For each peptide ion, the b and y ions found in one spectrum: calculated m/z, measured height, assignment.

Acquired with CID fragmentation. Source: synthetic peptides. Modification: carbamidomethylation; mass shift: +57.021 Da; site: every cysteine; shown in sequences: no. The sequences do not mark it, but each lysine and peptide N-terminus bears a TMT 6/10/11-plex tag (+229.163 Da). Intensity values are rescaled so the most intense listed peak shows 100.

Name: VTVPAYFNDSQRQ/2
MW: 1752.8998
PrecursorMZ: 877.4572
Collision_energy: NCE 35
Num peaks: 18
329.239 17 b1
374.173 1 y6++
430.286 29 b2
431.236 4 y3
518.268 3 y4
529.355 37 b3
613.283 2 y10++
626.407 1 b4
697.445 2 b5
747.338 2 y6
804.423 1 b12++
860.508 4 b6
1121.619 1 b8
1128.507 4 y9
1225.560 100 y10
1236.646 2 b9
1324.628 10 y11
1425.676 28 y12